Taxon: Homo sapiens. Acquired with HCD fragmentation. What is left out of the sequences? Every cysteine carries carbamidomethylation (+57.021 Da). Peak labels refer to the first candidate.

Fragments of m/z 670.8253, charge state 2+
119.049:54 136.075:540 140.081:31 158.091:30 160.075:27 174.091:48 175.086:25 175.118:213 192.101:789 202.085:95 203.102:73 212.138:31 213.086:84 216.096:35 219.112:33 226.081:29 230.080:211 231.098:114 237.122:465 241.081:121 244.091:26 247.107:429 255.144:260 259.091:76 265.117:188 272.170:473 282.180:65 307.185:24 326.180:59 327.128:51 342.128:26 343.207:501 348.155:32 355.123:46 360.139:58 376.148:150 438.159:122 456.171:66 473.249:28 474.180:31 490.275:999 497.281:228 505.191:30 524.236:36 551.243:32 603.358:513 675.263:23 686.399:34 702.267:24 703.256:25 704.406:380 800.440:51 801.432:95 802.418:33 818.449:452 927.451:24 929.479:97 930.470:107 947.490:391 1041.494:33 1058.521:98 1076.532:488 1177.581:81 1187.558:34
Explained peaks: 490.275 -> y4, 136.075 -> Imm-Y, 603.358 -> y5, 343.207 -> y3, 1076.532 -> y9, 272.170 -> y2, 237.122 -> a2, 818.449 -> y7, 247.107 -> b2-H2O, 947.490 -> y8, 704.406 -> y6, 255.144 -> y2-NH3, 175.118 -> y1, 265.117 -> b2, 376.148 -> b3-H2O, 241.081 -> int EE-H2O, 231.098 -> int TE, 930.470 -> y8-NH3, 1058.521 -> y9-H2O, 929.479 -> y8-H2O, 213.086 -> int TE-H2O, 1177.581 -> y10, 259.091 -> int EE, 203.102 -> int TE-CO, 326.180 -> y3-NH3, 360.139 -> int TEE, 800.440 -> y7-H2O, 216.096 -> int NT, 686.399 -> y6-H2O, 219.112 -> int FA, 474.180 -> int TEEN, 505.191 -> b4-H2O, 158.091 -> y1-NH3, 226.081 -> int EN-H2O, 473.249 -> y4-NH3, 342.128 -> int TEE-H2O, 244.091 -> int EN
Rank 1: YTEENTIFAPR
Probability: 99%
Competing matches: none
Mods: none
Monoisotopic mass: 1339.6408 Da
Matched intensity: 77%
Bond coverage: 10 of 10
Order not fixed by the main ion series: none